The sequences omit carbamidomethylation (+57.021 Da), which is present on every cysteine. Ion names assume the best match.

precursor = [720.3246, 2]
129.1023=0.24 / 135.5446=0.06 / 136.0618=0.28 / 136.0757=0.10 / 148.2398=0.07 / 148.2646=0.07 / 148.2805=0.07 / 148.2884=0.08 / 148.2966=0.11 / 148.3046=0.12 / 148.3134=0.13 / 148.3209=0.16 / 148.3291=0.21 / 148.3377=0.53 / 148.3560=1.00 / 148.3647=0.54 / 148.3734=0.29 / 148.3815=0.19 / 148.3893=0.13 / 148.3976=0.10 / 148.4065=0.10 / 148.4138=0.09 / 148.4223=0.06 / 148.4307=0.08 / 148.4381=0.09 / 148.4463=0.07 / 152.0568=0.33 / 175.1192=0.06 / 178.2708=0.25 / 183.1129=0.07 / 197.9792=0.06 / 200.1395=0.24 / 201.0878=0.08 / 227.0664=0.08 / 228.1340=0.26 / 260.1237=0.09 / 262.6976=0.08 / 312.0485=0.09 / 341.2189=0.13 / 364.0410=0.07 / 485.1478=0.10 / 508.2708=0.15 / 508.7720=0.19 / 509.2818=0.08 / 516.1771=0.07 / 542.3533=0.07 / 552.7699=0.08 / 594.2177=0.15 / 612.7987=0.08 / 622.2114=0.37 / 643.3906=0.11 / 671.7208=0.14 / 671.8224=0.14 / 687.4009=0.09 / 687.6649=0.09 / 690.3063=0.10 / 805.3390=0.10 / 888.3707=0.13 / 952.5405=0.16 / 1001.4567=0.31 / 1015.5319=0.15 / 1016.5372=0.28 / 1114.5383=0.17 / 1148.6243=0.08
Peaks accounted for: none made
Possible sequences: no confident match

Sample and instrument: Species listed for the study: Saccharomyces cerevisiae and Homo sapiens. Recorded on Orbitrap Fusion Lumos.